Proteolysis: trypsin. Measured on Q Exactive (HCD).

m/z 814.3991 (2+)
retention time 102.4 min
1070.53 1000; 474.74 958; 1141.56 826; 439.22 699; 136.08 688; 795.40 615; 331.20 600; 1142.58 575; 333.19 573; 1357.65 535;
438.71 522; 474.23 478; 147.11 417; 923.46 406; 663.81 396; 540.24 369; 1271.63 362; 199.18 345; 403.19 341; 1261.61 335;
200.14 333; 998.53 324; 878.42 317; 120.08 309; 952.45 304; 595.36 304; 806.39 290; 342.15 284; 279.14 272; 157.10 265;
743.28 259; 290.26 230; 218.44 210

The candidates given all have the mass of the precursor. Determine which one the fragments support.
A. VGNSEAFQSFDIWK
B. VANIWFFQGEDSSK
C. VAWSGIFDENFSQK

Option A: VGNSEAFQSFDIWK. In terms of matched b and y ions, the counts are 8 for A, 1 for B and 1 for C.

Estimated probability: 0.90
Annotation: 120.08 imm. F | 147.11 y1 | 157.10 b2 | 333.19 y2 | 540.24 b6-H2O | 795.40 y6 | 923.46 y7 | 1070.53 y8 | 1141.56 y9 | 1357.65 y11